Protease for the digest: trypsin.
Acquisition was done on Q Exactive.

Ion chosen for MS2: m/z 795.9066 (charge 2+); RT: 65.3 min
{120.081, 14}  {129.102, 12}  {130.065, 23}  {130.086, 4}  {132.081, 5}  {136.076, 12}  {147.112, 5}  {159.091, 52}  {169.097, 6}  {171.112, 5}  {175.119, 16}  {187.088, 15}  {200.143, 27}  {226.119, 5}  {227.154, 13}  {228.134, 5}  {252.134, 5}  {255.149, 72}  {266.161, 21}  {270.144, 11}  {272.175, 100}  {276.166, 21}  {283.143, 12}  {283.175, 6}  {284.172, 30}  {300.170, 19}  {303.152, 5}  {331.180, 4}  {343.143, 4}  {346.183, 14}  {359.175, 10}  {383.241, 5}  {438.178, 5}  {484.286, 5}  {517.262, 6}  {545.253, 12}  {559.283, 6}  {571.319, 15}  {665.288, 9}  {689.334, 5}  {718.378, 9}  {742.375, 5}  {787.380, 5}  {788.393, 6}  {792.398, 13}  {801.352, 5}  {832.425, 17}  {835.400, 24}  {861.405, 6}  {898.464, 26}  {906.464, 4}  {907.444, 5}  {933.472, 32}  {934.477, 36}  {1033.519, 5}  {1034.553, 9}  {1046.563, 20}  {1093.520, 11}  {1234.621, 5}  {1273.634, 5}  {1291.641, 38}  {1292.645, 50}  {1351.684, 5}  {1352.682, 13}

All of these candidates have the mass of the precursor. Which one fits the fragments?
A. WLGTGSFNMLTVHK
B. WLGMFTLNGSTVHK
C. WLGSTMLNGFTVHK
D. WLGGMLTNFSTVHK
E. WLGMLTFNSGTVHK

Candidate D. Count of matched b and y ions: 7 for A, 9 for B, 9 for C, 12 for D and 8 for E.

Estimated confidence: 99%
Ions assigned: 120.08 imm. F, 129.10 y1-H2O, 130.09 y1-NH3, 147.11 y1, 159.09 imm. W, 171.11 internal LG, 228.13 internal LGG, 266.16 y2-H2O, 272.18 a2, 284.17 y2, 300.17 b2, 346.18 internal MLT, 359.18 internal LGGM, 383.24 y3, 484.29 y4, 517.26 a5, 545.25 b5, 571.32 y5, 832.43 y7, 933.47 y8, 934.48 y8 isotope, 1046.56 y9, 1234.62 y11, 1273.63 y12-H2O, 1291.64 y12, 1292.65 y12 isotope